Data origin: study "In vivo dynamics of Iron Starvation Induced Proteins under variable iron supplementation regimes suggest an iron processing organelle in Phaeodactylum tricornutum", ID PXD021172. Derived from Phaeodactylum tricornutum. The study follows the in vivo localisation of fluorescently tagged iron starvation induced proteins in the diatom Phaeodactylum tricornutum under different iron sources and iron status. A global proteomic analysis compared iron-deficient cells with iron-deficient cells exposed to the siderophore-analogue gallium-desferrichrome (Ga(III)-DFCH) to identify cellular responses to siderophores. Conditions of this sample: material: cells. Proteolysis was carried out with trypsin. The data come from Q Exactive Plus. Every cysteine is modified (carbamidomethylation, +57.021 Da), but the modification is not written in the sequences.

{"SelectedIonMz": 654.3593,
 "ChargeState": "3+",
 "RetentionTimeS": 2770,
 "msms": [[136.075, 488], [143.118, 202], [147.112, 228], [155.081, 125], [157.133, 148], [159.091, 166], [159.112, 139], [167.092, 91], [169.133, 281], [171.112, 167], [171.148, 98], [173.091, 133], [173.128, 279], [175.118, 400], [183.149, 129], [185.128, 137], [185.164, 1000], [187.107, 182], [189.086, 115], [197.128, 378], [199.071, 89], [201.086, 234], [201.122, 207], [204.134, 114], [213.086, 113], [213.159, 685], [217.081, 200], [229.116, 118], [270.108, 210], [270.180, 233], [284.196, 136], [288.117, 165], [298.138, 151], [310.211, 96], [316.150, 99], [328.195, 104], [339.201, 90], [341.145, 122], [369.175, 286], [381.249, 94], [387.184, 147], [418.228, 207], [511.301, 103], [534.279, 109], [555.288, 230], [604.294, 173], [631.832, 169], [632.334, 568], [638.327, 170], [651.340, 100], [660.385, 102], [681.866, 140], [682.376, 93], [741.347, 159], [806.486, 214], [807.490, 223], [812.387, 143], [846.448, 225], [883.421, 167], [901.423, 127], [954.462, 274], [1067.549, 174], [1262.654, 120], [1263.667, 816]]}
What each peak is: 147.112 [y1+ +K]; 418.228 [y4+ +PSS]; 604.294 [y6+ +GE]; 741.347 [y7+ +H]; 812.387 [y8+ +A]; 883.421 [y9+ +A]; 954.462 [y10+ +A]; 1067.549 [y11+ +I]; 534.279 [y11++]; 1263.667 [y13+ +PV]; 632.334 [y13++]; 681.866 [y14++ +V]; 213.159 [b2+ +VL]; 284.196 [b3+ +A]; 185.164 [a2+]; 270.108 [int. AES-H2O]; 288.117 [int. AES]; 298.138 [int. ESV-H2O]; 310.211 [int. PVI]; 316.150 [int. ESV]; 381.249 [int. PVIA]; 387.184 [int. AESV]
Likeliest peptide: VLAESVVPVIAAAHGEPSSK (confidence 99%)
Mods: none | Elemental formula: C87H145N23O28 | Precursor error: -3.5 ppm | Bond coverage: 12 of 19 | Taxon: Phaeodactylum tricornutum